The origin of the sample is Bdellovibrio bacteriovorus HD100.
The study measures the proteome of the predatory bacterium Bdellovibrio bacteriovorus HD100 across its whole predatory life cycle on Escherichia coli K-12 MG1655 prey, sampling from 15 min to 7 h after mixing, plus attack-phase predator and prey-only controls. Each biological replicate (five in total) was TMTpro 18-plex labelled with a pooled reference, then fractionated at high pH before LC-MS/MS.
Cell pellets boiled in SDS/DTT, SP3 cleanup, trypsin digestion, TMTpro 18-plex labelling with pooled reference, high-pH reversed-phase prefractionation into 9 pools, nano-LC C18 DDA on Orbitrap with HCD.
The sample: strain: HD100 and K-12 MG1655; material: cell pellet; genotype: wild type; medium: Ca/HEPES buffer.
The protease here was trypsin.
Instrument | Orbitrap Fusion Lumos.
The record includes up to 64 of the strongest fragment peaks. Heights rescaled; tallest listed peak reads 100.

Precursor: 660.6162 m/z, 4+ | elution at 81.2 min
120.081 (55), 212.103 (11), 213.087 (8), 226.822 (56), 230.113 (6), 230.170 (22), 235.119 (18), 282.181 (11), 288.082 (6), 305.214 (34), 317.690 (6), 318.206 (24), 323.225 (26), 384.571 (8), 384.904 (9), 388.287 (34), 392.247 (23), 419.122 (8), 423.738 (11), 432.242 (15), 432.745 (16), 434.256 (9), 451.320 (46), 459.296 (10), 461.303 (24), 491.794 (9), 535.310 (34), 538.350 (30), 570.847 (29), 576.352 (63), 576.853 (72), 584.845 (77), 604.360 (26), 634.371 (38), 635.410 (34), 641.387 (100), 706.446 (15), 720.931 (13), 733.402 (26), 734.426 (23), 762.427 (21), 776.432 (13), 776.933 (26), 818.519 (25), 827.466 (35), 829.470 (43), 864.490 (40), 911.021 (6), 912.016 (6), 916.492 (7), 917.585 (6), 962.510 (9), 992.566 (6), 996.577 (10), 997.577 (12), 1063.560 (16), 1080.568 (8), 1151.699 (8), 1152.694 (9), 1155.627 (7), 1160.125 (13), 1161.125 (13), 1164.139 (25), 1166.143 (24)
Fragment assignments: {"451.320": "y1", "538.350": "y2", "635.410": "y3", "318.206": "y3++", "992.566": "y6", "434.256": "b1", "604.360": "b3", "733.402": "b4", "962.510": "b6", "1063.560": "b7", "120.081": "immonium F", "305.214": "whole tag"}
Interpretation: [TMTpro]-EAVETQTPIAVGFIEDPSK[TMTpro]
How sure: 99%
Mods: a TMTpro tag on the N-terminus and a TMTpro tag on K19
Molecular formula: C106[13C]14H193N23[15N]4O38
Monoisotopic mass: 2638.4351 Da
Bond coverage: 9 of 18
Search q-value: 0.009
Organism: Bdellovibrio bacteriovorus
Precursor neutral mass: 2638.436 Da
Order not shown by the fragments: A2-V3, T5-Q6, P8-F13, I14-D16